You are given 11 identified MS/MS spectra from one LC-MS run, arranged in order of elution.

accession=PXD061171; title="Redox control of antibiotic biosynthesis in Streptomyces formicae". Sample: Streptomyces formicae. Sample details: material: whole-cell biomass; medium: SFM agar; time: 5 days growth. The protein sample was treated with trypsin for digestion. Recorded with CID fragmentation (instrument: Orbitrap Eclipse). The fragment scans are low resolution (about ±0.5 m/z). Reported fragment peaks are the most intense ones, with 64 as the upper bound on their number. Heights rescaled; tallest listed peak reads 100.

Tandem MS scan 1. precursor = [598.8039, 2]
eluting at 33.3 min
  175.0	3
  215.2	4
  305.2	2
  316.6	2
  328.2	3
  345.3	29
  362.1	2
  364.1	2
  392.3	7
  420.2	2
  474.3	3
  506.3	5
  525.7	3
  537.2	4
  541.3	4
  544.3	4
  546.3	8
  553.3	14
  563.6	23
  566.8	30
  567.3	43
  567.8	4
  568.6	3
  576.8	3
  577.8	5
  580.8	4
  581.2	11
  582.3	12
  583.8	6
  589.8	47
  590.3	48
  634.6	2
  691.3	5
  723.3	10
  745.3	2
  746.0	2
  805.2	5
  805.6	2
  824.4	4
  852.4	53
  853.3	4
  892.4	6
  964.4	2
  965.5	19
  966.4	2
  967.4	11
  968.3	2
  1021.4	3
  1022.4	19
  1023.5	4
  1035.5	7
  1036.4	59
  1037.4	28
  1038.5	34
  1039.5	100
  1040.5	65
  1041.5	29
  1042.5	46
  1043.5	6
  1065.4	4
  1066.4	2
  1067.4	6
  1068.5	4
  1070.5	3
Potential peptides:
#1 [TMTpro]-SNGC[Carbamidomethyl]EIGR, 99%
Intensity explained: 26% | Source protein: Secreted protein (KY5_3949, A0A291QBU8) | Measured neutral mass: 1195.593 Da
Peak labels: y1 175.0; y2-NH3 215.2; y3-NH3 328.2; y3 345.3; b1 392.3; y4 474.3; b2 506.3; b3-NH3 546.3; prec-H2O++ 589.8; y6 691.3; b4 723.3; a5 824.4; b5 852.4; b5 13C 853.3; b6 965.5; b6 13C 966.4; b7 1022.4; b7 13C 1023.5

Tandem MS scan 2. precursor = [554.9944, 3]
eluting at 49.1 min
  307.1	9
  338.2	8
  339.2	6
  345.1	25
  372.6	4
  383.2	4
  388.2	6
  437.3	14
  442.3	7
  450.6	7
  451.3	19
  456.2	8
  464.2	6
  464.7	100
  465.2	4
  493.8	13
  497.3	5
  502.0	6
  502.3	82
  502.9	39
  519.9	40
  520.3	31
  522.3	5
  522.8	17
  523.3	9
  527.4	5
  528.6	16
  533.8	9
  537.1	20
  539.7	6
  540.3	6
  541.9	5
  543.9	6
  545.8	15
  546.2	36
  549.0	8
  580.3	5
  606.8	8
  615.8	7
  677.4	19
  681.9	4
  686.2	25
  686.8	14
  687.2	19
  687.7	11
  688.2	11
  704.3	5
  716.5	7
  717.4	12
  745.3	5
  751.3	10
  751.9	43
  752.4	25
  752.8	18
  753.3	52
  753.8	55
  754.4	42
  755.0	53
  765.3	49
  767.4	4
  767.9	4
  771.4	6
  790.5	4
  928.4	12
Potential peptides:
#1 [TMTpro]-GRPEELPEK[TMTpro], 90%
Intensity explained: 7% | Source protein: Alanine--tRNA ligase (alaS, A0A291Q3J4) | Measured neutral mass: 1661.961 Da
Peak labels: b5++ 437.3; y1 451.3; b6++ 493.8; y2 580.3; b8++ 606.8; y3 677.4; y4 790.5

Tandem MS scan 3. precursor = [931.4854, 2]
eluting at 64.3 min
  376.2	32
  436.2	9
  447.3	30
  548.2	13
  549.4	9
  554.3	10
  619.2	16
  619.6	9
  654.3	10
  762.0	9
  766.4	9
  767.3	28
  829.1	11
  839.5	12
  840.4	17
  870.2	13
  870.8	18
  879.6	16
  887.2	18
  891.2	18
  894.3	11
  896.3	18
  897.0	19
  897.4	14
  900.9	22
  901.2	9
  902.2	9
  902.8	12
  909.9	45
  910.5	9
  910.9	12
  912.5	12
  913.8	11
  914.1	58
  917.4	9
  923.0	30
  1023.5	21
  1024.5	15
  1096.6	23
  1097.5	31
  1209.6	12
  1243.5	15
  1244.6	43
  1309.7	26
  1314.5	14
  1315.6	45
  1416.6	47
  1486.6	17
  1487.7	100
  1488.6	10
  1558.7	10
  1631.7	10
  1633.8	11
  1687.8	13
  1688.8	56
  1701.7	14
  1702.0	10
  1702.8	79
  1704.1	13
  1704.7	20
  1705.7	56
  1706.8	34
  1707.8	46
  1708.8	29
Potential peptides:
#1 [TMTpro]-AATAGYGAEIVTYDR, 99%
Intensity explained: 16% | Source protein: threonine ammonia-lyase (KY5_0977, A0A291Q3D2) | Measured neutral mass: 1860.956 Da
Peak labels: b1 376.2; y3-NH3 436.2; b2 447.3; b3 548.2; y4 554.3; y6 766.4; b6 839.5; y9 1023.5; y9 13C 1024.5; b9 1096.6; b10 1209.6; y12 1314.5; y14 1486.6; b14 1687.8

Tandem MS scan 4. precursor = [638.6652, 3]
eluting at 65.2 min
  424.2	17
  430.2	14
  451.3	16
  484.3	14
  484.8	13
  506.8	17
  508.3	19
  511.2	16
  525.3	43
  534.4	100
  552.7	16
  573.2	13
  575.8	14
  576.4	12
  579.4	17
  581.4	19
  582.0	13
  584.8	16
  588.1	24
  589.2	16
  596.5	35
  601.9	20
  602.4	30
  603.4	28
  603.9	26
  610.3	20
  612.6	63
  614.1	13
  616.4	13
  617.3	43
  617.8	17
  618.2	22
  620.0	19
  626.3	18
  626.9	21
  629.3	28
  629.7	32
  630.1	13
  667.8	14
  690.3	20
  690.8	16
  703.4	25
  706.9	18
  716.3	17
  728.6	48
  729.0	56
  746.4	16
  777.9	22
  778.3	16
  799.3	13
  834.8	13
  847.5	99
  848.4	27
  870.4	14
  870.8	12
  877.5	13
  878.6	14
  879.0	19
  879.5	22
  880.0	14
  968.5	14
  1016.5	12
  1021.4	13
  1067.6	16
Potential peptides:
#1 [TMTpro]-YGLTDGGVTEEELAR, 90%
Intensity explained: 31% | Source protein: Lipoate-protein ligase A (KY5_6762c, A0A291QJ03) | Measured neutral mass: 1912.974 Da
Peak labels: y7++ 424.2; b7++ 484.8; b2 525.3; b8++ 534.4; b9++ 584.8; a3 610.3; y5 617.3; y6 746.4; b12++ 778.3; y7 847.5; y7 13C 848.4; b14++ 870.4; b7 968.5; b8 1067.6

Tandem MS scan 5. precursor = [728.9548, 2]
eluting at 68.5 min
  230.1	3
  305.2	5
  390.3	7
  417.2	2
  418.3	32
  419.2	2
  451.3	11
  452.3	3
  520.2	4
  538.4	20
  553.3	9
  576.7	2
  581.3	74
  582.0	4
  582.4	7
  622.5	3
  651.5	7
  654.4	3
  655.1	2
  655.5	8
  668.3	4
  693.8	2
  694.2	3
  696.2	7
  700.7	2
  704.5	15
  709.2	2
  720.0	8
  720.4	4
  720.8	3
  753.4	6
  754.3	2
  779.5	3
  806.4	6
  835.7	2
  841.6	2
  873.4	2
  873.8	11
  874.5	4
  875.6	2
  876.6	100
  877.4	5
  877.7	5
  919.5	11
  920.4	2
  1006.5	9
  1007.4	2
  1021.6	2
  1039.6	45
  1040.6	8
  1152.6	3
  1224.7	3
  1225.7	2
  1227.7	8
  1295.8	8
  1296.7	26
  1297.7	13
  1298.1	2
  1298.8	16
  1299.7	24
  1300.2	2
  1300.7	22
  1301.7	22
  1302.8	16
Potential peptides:
#1 [TMTpro]-LYPQLSK[TMTpro], 99%
Intensity explained: 55% | Source protein: Iron(III) dicitrate transport system, periplasmic iron-binding protein FecB (KY5_2361c, A0A291Q6N9) | Measured neutral mass: 1455.895 Da
Peak labels: b1 418.3; b1 13C 419.2; y1 451.3; y1 13C 452.3; y2 538.4; a2 553.3; b2 581.3; y3 651.5; prec-H2O++ 720.0; y4 779.5; b4 806.4; y5 876.6; y5 13C 877.4; b5 919.5; b5 13C 920.4; b6 1006.5; b6 13C 1007.4; y6-H2O 1021.6; y6 1039.6; y6 13C 1040.6

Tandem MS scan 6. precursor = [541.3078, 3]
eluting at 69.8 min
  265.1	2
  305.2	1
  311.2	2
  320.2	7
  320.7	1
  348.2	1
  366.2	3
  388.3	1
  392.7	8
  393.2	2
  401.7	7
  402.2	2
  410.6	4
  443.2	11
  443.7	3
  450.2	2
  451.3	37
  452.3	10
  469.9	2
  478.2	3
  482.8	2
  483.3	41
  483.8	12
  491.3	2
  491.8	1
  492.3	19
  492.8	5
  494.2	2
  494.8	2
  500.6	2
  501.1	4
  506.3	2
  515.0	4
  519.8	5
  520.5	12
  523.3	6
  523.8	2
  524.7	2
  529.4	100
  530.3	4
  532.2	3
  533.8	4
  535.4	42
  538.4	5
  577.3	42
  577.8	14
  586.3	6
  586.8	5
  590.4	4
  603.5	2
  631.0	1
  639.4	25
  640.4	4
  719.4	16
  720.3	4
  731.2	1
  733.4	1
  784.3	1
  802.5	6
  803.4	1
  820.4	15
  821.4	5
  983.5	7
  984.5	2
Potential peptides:
#1 [TMTpro]-WVETYTSK[TMTpro], 99%
Intensity explained: 55% | Source protein: Lipoprotein (KY5_4690c, A0A291QDR2) | Measured neutral mass: 1620.902 Da
Peak labels: y3++ 320.2; y4-H2O++ 392.7; b4++ 410.6; y5-H2O++ 443.2; y1 451.3; b5-H2O++ 483.3; b5++ 492.3; b6-H2O++ 533.8; prec-H2O+++ 535.4; y2 538.4; b7-H2O++ 577.3; b7++ 586.3; b2 590.4; y3 639.4; y3 13C 640.4; b3 719.4; b3 13C 720.3; b4 820.4; b4 13C 821.4; b5 983.5; b5 13C 984.5

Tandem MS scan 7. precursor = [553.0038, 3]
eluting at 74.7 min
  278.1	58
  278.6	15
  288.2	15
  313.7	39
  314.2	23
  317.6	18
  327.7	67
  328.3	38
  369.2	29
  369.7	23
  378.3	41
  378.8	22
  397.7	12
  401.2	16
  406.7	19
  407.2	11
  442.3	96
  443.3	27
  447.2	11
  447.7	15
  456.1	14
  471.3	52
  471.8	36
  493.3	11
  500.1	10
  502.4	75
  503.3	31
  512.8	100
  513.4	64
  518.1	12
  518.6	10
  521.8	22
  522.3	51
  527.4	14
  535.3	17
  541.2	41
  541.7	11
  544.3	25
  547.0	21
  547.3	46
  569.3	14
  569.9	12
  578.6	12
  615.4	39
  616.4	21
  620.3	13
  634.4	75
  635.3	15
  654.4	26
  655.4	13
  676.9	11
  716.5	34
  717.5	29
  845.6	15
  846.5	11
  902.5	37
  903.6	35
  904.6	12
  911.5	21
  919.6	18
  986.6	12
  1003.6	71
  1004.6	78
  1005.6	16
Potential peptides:
#1 [TMTpro]-HLVTGETLTLLR, 99%
Intensity explained: 46% | Source protein: Glucose-6-phosphate isomerase (pgi, A0A291Q622) | Measured neutral mass: 1655.990 Da
Peak labels: b2++ 278.1; y2 288.2; b3++ 327.7; b4++ 378.3; y3 401.2; b5++ 406.7; b1 442.3; b1 13C 443.3; b6++ 471.3; y4 502.4; y4 13C 503.3; b7++ 521.8; a2 527.4; prec-H2O+++ 547.3; b8-H2O++ 569.3; b8++ 578.6; y5 615.4; y5 13C 616.4; b3 654.4; b3 13C 655.4; y6 716.5; y7 845.6; y8 902.5; y9-NH3 986.6; y9 1003.6

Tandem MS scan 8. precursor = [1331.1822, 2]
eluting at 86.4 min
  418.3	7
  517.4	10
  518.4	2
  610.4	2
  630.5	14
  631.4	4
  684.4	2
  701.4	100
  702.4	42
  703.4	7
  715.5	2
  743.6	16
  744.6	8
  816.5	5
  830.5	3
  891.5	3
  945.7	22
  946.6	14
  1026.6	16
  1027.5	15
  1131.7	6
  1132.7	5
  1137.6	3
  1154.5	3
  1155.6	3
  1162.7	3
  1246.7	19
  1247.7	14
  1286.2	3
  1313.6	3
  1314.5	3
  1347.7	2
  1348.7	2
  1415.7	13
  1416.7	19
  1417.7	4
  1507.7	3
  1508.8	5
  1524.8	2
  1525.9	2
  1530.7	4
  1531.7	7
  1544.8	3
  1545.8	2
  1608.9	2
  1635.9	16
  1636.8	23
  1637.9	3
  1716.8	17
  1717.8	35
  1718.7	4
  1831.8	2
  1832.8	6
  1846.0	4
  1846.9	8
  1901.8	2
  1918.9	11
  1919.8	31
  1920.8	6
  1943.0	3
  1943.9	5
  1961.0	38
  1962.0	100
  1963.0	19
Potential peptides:
#1 [TMTpro]-IVLISDGEDTC[Carbamidomethyl]QPLDPC[Carbamidomethyl]VVAR, 99%
Intensity explained: 57% | Source protein: Putative secreted protein (KY5_6592c, A0A291QIJ2) | Measured neutral mass: 2660.350 Da
Peak labels: b1 418.3; b2 517.4; b2 13C 518.4; b3 630.5; b3 13C 631.4; y6-NH3 684.4; y6 701.4; y6 13C 702.4; a4 715.5; b4 743.6; b4 13C 744.6; y7 816.5; b6 945.7; b6 13C 946.6; y9 1026.6; b8 1131.7; b8 13C 1132.7; y10-NH3 1137.6; y10 1154.5; b9 1246.7; b9 13C 1247.7; b10 1347.7; y12 1415.7; b11 1507.7; y13 1530.7; b12 1635.9; y15 1716.8; y16 1831.8; b14 1846.0; y17-NH3 1901.8; y17 1918.9; b15-H2O 1943.0; b15-NH3 1943.9; b15 1961.0

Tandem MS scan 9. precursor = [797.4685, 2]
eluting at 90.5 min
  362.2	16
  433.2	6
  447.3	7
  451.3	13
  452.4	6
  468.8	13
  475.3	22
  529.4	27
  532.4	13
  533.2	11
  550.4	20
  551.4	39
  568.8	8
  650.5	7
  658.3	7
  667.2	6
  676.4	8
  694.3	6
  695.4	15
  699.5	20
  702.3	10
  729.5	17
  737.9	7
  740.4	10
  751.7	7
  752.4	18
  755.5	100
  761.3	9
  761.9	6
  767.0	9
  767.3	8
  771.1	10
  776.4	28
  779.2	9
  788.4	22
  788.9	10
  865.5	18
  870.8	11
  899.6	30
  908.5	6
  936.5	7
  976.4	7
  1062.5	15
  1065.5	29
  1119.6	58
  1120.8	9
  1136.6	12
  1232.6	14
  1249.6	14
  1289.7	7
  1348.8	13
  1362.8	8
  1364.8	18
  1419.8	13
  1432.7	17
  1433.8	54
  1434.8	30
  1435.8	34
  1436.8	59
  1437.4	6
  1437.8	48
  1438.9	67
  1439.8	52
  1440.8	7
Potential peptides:
#1 [TMTpro]-GIGYGIAEALVAR, 99%
Intensity explained: 36% | Source protein: Putative short chain oxidoreductase (KY5_1079c, A0A291Q3M2) | Measured neutral mass: 1592.922 Da
Peak labels: b1 362.2; a2 447.3; b2 475.3; y5 529.4; b3 532.4; y11-H2O++ 551.4; y6 658.3; b4 695.4; y7 729.5; b5 752.4; prec-H2O++ 788.4; b6 865.5; y9 899.6; a7 908.5; b7 936.5; y10 1062.5; b8 1065.5; y11 1119.6; y11 13C 1120.8; b9 1136.6; y12 1232.6; b10 1249.6; b11 1348.8; b12 1419.8

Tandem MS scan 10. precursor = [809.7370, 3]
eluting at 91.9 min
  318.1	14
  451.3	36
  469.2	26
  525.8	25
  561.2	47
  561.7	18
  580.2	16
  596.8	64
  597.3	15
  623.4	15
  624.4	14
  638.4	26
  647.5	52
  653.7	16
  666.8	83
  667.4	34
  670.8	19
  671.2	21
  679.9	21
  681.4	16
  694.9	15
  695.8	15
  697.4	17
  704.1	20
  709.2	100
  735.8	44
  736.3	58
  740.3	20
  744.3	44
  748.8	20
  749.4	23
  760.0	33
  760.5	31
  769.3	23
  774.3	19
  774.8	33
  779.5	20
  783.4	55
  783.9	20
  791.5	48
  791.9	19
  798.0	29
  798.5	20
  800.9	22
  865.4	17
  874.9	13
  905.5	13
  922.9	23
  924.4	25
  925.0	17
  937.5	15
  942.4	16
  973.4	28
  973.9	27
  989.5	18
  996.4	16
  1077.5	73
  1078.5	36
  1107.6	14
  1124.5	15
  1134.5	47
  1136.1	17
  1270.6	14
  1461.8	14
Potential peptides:
#1 [TMTpro]-EGFEVAIAATGPDGLDEFER, 90%
Intensity explained: 26% | Source protein: Sensory transduction protein RegX3 (KY5_3736c, A0A291QBA7) | Measured neutral mass: 2426.189 Da
Peak labels: y3 451.3; y4 580.2; b3 638.4; b10++ 647.5; y12++ 653.7; b11-H2O++ 666.8; b4-H2O 749.4; y7 865.4; b16++ 924.4; b6 937.5; y9 1077.5; y9 13C 1078.5; y10 1134.5

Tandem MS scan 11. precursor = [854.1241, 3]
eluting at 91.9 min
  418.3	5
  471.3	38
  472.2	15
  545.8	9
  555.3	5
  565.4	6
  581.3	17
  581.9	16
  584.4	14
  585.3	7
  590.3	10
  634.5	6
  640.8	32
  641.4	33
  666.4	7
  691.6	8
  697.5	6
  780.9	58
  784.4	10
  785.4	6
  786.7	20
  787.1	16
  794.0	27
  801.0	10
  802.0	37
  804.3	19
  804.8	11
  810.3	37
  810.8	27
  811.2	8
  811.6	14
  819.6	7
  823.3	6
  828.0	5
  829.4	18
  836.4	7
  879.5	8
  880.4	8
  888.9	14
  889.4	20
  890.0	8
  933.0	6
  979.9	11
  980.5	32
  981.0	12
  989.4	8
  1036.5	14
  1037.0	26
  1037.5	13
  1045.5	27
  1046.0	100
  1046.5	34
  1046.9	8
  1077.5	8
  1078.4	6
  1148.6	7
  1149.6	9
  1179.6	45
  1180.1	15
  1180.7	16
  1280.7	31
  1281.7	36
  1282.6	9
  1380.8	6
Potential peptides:
#1 [TMTpro]-FEQGLQTATPDGAGVSIIPAVAGG, 90%
Intensity explained: 39% | Source protein: MoaD and/or ThiS family protein (KY5_3671c, A0A291QAG8) | Measured neutral mass: 2559.350 Da
Peak labels: y6 471.3; y6 13C 472.2; b2 581.3; y7 584.4; y7 13C 585.3; b8++ 590.3; b9++ or y15++ 640.8; y8 697.5; y9 784.4; y9 13C 785.4; b13-H2O++ 802.0; b13++ 810.8; b5 879.5; b15++ 888.9; b6-H2O or b17++ 989.4; b18-H2O++ 1036.5; b18++ 1046.0; b8 1179.6; y15 or b9 1280.7